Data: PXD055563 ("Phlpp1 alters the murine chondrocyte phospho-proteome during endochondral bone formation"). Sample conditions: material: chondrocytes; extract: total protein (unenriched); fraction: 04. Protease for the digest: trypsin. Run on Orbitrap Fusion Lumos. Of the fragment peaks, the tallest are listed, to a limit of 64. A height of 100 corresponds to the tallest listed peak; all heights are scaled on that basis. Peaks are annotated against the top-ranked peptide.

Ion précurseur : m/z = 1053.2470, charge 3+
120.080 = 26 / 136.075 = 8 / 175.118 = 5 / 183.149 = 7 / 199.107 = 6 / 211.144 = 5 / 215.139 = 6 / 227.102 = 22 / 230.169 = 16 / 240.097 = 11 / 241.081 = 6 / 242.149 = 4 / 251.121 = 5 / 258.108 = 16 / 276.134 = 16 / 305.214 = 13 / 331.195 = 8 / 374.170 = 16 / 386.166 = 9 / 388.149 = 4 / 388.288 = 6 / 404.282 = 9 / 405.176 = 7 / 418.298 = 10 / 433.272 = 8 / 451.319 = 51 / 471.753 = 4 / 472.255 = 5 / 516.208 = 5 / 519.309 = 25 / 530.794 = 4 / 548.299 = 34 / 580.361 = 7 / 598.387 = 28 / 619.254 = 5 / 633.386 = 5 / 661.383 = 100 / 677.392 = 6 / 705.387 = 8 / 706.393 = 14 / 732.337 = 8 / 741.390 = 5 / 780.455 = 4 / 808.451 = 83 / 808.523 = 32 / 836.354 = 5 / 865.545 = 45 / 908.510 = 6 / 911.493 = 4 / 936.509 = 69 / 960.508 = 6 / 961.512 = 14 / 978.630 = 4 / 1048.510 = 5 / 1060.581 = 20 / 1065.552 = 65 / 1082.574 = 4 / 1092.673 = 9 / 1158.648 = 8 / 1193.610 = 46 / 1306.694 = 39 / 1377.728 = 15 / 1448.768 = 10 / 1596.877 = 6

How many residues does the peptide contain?
Peptide length = 22 residues.

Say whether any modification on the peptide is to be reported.
Yep: a TMTpro tag on the N-terminus and a TMTpro tag on K22.

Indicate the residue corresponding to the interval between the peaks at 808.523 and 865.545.
Observed difference: 57.022. Matching residue: glycine (G). Residue mass: 57.021.

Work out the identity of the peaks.
* 451.319 = y1+ +K(tmtpro)
* 598.387 = y2+ +F
* 808.523 = y4+ +PL
* 865.545 = y5+ +G
* 978.630 = y6+ +L
* 1092.673 = y7+ +N
* 1596.877 = y11+
* 433.272 = b1+ +(tmtpro)-Q
* 548.299 = b2+ +D
* 661.383 = b3+ +I
* 808.451 = b4+ +F
* 936.509 = b5+ +Q
* 1065.552 = b6+ +E
* 1193.610 = b7+ +Q
* 1306.694 = b8+ +L
* 1377.728 = b9+ +A
* 1448.768 = b10+ +A
* 633.386 = a3+
* 780.455 = a4+
* 908.510 = a5+
* 183.149 = internal IP-CO
* 199.107 = internal PE-CO
* 211.144 = internal IP
* 227.102 = internal PE
* 240.097 = internal QE-H2O
* 242.149 = internal QL
* 258.108 = internal QE
* 276.134 = internal FQ
* 374.170 = internal PEF
* 386.166 = internal QEQ
* 405.176 = internal FQE
* 619.254 = internal PEFMN
* 732.337 = internal PEFMNL
* 120.080 = immonium F
* 305.214 = intact tag

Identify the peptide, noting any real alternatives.
(tmtpro)-QDIFQEQLAAIPEFMNLGPLFK(tmtpro)
Assignment confidence: confident, 99%

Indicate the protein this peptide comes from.
Coatomer subunit gamma-2 (Copg2, Q9QXK3), residues 608 to 629.